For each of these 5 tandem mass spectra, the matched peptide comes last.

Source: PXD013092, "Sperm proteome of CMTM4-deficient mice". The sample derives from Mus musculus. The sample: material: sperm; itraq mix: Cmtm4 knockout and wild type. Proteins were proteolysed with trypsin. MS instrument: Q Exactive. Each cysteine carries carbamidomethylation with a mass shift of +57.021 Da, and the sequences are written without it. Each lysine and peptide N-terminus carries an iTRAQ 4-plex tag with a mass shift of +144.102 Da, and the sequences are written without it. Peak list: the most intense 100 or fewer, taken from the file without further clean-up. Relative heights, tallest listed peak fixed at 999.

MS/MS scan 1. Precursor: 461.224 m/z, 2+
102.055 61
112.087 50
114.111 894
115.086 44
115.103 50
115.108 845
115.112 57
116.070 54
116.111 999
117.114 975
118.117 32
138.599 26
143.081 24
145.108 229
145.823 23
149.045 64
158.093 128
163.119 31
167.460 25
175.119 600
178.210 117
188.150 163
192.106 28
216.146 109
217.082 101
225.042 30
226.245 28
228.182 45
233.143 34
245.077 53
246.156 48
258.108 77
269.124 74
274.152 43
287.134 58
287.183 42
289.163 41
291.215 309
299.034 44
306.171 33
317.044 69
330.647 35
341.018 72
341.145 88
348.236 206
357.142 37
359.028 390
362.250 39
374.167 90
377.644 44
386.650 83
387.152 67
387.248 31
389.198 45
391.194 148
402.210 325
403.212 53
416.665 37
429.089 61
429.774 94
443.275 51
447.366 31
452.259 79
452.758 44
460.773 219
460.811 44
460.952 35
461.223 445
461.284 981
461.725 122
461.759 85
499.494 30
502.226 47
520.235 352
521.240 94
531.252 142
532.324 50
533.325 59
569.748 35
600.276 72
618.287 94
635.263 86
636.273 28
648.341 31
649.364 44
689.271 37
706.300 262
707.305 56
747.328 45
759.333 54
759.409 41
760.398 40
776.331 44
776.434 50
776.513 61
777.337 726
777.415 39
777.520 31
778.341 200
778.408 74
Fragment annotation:
y1 +R 175.119
y3 +SE 391.194
y4 +E 520.235
y5 +D 635.263
y6 +A 706.300
b1 +A 216.146
b2 +A 287.183
b3 +D 402.210
b4 +E 531.252
b5 +S 618.287
b6 +E 747.328
y1-NH3 158.093
y2-NH3 287.134
y3-NH3 374.167
y4-H2O 502.226
y6-NH3 689.271
b5-H2O 600.276
a1 188.150
precursor^2 461.223
Imm-E 102.055
Imm-R-NH3 112.087
intact tag 145.108
reporter ion 114.111
reporter ion 115.103
reporter ion 115.108
reporter ion 115.112
reporter ion 116.111
reporter ion 117.114
reporter ion M+1 118.117
b3 M+1 403.212
precursor^2 M+1 461.725
y4 M+1 521.240
y6 M+1 707.305
Ranking:
* AADESER | 0.99
Modifications: only the fixed ones
Monoisotopic mass: 920.4321 Da
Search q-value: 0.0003

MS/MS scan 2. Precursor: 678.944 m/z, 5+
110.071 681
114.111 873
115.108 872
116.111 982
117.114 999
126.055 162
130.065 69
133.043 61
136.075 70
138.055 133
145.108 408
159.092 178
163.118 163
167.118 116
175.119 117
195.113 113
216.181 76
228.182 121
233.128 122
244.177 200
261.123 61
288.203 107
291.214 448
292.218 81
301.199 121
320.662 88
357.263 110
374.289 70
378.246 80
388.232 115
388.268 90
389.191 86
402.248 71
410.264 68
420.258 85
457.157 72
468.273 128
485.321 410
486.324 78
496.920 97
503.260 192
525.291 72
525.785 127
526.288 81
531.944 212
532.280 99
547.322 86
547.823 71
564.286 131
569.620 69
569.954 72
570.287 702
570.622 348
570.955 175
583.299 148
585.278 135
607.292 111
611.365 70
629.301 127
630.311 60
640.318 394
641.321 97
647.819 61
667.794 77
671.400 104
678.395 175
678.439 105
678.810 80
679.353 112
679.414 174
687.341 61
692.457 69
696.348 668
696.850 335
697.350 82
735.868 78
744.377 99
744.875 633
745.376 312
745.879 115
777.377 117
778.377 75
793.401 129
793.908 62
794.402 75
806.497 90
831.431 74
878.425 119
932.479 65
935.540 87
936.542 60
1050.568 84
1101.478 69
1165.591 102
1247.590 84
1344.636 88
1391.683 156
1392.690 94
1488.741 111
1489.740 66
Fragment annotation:
y1 +K 291.214
y2 +E 420.258
y3 +K 692.457
y4 +N 806.497
y5 +E 935.540
y5^2 468.273
y6 +D 1050.568
y6^2 525.785
y7 +D 1165.591
y7^2 583.299
y8^2 +E 647.819
y9 +P 1391.683
y9^2 696.348
y10 +P 1488.741
y10^2 744.875
y10^3 496.920
y11^2 +P 793.401
y22^5 630.311
b1 +V 244.177
b2 +I 357.263
b3 +Q 485.321
b4 +W 671.400
b5 +C 831.431
b6 +T 932.479
b10^3 531.944
b11^3 +D 570.287
y2-H2O 402.248
y9-H2O^2 687.341
y10-H2O^2 735.868
a1 216.181
internal PP-CO 167.118
internal PP 195.113
internal KD 388.232
internal HK 410.264
internal PEDD 457.157
internal KDD 503.260
internal HKD 525.291
internal HHK 547.322
internal HKDD 640.318
Imm-H 110.071
Imm-C(cam) 133.043
Imm-W 159.092
intact tag 145.108
reporter ion 114.111
reporter ion 115.108
reporter ion 116.111
reporter ion 117.114
y1 M+1 292.218
b3 M+1 486.324
y6^2 M+1 526.288
b10^3 M+1 532.280
b11^3 M+1 570.622
b11^3 M+2 570.955
internal HKDD M+1 641.321
y9^2 M+1 696.850
y9^2 M+2 697.350
y10^2 M+1 745.376
y10^2 M+2 745.879
y11^2 M+1 793.908
y5 M+1 936.542
y9 M+1 1392.690
y10 M+1 1489.740
Ranking:
* VIQWCTHHKDDPPPPEDDENKEK | 0.99
Modifications: only the fixed ones
Monoisotopic mass: 3389.6798 Da
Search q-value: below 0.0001
Species: Mus musculus

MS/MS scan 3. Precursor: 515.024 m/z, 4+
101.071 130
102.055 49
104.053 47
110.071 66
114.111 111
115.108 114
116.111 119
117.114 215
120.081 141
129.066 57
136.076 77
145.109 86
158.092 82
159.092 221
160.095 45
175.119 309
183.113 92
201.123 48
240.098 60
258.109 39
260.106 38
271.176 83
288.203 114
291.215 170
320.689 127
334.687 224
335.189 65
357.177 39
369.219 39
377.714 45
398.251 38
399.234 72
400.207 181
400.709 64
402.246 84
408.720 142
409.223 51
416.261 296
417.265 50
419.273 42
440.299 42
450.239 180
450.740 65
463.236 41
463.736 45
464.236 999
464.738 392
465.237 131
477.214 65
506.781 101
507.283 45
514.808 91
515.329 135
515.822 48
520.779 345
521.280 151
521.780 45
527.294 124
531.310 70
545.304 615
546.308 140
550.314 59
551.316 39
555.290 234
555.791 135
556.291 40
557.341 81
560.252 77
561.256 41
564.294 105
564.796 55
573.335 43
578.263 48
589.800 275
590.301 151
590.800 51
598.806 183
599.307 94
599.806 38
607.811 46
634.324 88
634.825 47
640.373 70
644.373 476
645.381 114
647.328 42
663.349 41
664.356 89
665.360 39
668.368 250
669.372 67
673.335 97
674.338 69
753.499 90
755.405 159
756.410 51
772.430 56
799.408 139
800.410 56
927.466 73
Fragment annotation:
y1 +R 175.119
y2 +L 288.203
y3 +Q 416.261
y4 +E 545.304
y5 +V 644.373
y6 +Q 772.430
b3 +ILC 531.310
b4 +H 668.368
b4^2 334.687
b5 +M 799.408
b5^2 400.207
b6 +Q 927.466
b6^2 464.236
b7^2 +L 520.779
b8^2 +S 564.294
b9^2 +S 607.811
y1-NH3 158.092
y2-NH3 271.176
y3-H2O 398.251
y3-NH3 399.234
y4-H2O 527.294
y6-NH3 755.405
y6-H2O^2 377.714
b8-H2O^2 555.290
b9-H2O^2 598.806
b10-H2O^2 634.324
a4 640.373
internal LS-H2O 183.113
internal LS 201.123
internal EQ-H2O 240.098
internal EQ 258.109
internal MQ 260.106
internal QVE 357.177
Imm-Q 101.071
Imm-E 102.055
Imm-M 104.053
Imm-H 110.071
intact tag 145.109
reporter ion 114.111
reporter ion 115.108
reporter ion 116.111
reporter ion 117.114
b4^2 M+1 335.189
b5^2 M+1 400.709
y3 M+1 417.265
b6^2 M+1 464.738
b6^2 M+2 465.237
b7^2 M+1 521.280
b7^2 M+2 521.780
y4 M+1 546.308
b8-H2O^2 M+1 555.791
b8-H2O^2 M+2 556.291
b8^2 M+1 564.796
b9-H2O^2 M+1 599.307
b9-H2O^2 M+2 599.806
b10-H2O^2 M+1 634.825
y5 M+1 645.381
b4 M+1 669.372
y6-NH3 M+1 756.410
b5 M+1 800.410
Ranking:
* ILCHMQLSSAQVEQLR | 0.99
Modifications: only the fixed ones
Monoisotopic mass: 2056.0680 Da
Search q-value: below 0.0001
Species: Mus musculus

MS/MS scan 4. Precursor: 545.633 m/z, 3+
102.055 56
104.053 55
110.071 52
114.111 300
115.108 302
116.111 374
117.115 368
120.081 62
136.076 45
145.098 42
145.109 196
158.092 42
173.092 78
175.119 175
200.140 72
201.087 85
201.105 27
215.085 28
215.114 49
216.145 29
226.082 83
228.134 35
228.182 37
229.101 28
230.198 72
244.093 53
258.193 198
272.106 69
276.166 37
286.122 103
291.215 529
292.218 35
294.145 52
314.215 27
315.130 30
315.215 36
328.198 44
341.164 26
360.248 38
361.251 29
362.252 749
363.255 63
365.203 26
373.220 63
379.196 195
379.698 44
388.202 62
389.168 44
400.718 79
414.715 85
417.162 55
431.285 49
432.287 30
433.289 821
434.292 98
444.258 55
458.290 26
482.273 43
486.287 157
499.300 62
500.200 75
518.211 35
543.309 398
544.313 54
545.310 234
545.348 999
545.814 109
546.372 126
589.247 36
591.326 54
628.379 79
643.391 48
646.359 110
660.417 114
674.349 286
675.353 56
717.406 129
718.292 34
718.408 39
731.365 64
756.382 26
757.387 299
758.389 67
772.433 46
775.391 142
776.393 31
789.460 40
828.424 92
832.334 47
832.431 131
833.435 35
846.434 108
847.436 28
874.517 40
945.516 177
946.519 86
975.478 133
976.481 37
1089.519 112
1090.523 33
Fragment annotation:
y1 +K 291.215
y2 +A 362.252
y3 +A 433.289
y5 +NL 660.417
y6 +E 789.460
b1 +L 258.193
b3 +PM 486.287
b4 +G 543.309
b5 +M 674.349
b6 +T 775.391
b7 +A 846.434
b8 +E 975.478
b9 +N 1089.519
y5-NH3 643.391
y6-NH3 772.433
b6-H2O 757.387
b7-H2O 828.424
a1 230.198
a3 458.290
internal TA-CO 145.098
internal TA 173.092
internal NL-CO 200.140
internal AE 201.087
internal PM-CO 201.105
internal EN-H2O 226.082
internal NL 228.134
internal PM 229.101
internal EN 244.093
internal PMG 286.122
internal AEN 315.130
internal PMGM 417.162
internal PMGMT 518.211
internal PMGMTA 589.247
Imm-E 102.055
Imm-M 104.053
intact tag 145.109
reporter ion 114.111
reporter ion 115.108
reporter ion 116.111
reporter ion 117.115
y1 M+1 292.218
y2 M+1 363.255
y3 M+1 434.292
b4 M+1 544.313
b5 M+1 675.353
b6-H2O M+1 758.389
b6 M+1 776.393
b7 M+1 847.436
b8 M+1 976.481
b9 M+1 1090.523
Ranking:
* LPMGMTAENLAAK | 0.99
Modifications: only the fixed ones
Monoisotopic mass: 1633.8775 Da
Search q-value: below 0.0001
Species: Mus musculus

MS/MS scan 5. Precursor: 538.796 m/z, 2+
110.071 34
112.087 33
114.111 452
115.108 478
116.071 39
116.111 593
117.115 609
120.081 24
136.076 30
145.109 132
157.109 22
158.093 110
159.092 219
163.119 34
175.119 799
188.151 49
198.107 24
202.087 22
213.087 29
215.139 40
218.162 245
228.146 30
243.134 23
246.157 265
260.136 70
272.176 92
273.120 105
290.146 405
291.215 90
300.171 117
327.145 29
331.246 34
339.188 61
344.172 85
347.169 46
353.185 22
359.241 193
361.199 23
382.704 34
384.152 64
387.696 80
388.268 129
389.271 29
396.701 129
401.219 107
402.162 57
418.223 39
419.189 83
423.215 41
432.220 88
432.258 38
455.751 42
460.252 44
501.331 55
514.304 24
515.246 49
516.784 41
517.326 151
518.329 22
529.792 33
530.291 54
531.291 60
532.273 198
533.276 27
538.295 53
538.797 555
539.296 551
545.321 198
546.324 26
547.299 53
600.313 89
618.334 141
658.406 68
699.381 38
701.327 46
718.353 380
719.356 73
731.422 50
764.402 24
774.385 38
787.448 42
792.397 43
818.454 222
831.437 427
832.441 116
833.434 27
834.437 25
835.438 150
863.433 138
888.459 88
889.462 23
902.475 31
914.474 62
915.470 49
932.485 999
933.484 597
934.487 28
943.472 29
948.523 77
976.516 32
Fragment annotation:
y1 +R 175.119
y2 +D 290.146
y3 +E 419.189
y4 +I 532.273
y5 +W 718.353
y6 +L 831.437
b1 +T 246.157
b2 +L 359.241
b3 +W 545.321
b4 +I 658.406
b5 +E 787.448
b6 +D 902.475
y1-H2O 157.109
y1-NH3 158.093
y2-NH3 273.120
y3-NH3 402.162
y4-NH3 515.246
y5-NH3 701.327
a1 218.162
a2 331.246
a3 517.326
precursor-H2O^2 529.792
precursor^2 538.797
internal IE-CO 215.139
internal IE 243.134
internal LW-CO 272.176
internal LW 300.171
Imm-R-NH3 112.087
Imm-W 159.092
intact tag 145.109
reporter ion 114.111
reporter ion 115.108
reporter ion 116.111
reporter ion 117.115
a3 M+1 518.329
y4 M+1 533.276
precursor^2 M+1 539.296
b3 M+1 546.324
y5 M+1 719.356
y6 M+1 832.441
Ranking:
* TLWIEDR | 0.99
Modifications: only the fixed ones
Monoisotopic mass: 1075.5784 Da
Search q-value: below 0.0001
Species: Mus musculus